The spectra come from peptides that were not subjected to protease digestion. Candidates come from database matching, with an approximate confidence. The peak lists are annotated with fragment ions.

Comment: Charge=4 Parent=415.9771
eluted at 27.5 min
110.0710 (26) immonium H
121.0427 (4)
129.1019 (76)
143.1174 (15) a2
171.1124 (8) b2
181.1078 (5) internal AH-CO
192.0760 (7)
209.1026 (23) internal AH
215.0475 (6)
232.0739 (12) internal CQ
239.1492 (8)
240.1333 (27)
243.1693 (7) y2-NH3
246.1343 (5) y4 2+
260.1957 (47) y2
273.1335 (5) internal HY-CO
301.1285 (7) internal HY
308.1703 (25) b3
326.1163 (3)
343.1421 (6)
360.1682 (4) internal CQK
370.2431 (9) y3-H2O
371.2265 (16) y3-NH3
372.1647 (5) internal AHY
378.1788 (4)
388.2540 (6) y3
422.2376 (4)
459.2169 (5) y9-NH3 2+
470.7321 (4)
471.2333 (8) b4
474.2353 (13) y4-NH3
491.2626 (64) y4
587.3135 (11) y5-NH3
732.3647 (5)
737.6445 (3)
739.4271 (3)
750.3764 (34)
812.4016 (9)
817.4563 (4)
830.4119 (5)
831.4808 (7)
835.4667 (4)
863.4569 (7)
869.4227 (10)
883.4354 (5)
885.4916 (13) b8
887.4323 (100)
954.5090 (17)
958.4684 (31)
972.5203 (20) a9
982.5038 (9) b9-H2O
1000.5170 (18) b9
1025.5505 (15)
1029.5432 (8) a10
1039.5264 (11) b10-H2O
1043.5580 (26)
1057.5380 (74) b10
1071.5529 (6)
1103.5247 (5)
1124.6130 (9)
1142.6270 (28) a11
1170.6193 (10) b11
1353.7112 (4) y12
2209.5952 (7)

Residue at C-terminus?
L/I, that is, leucine or isoleucine.

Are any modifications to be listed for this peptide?
No reportable modification.

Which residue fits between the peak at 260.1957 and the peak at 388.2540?
A residue mass of 128.0586, that of glutamine (Q), matches the observed gap of 128.0583.

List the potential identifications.
1. VAHYKKASDGLCQKL, probability 99%

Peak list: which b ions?
b2, b3, b4, b8, b9, b10 and b11.

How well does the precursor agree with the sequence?
The deviation from the calculated m/z of 415.9764 is +1.6 ppm.

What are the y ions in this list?
y2, y3, y4 and y12.